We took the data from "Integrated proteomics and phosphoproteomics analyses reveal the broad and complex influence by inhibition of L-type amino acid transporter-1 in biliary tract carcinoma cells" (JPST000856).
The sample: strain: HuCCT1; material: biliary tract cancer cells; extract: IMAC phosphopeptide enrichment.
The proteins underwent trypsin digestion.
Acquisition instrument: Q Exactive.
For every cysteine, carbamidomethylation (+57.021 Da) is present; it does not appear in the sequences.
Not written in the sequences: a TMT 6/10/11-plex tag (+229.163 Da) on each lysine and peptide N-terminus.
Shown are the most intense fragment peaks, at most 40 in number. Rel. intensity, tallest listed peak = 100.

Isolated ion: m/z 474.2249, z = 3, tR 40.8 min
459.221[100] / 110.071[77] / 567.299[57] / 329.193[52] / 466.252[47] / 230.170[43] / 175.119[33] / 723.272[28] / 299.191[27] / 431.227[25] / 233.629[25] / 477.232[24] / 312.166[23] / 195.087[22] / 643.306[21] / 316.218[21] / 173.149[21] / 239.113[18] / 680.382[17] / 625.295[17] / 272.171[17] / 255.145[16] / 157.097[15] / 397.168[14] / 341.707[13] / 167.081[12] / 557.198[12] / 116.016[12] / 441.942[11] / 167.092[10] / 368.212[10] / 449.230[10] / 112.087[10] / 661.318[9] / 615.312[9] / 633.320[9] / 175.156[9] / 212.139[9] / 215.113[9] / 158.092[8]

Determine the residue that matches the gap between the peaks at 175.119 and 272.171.
Gap: 97.052 | Match: proline (P) | Residue mass: 97.053

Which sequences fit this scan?
S(+79.97)CPSITHGPR [near certain, 98%]

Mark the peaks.
ion	m/z
y1	175.12
y2	272.17
y3	329.19
y4	466.25
y4++	233.63
y5	567.30
y6	680.38
b1	397.17
b2	557.20
y1-NH3	158.09
y2-NH3	255.15
y3-NH3	312.17
y4-NH3	449.23
b2-H3PO4	459.22
b4-H3PO4	643.31
b4-H2O	723.27
int. HG-CO	167.09
int. HG	195.09
int. TH	239.11
imm(H)	110.07
imm(R-NH3)	112.09
cleaved tag	230.17

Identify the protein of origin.
FERM domain-containing protein 5 (FRMD5, Q7Z6J6), residues 351 to 360.

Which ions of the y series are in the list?
y1, y2, y3, y4, y5 and y6.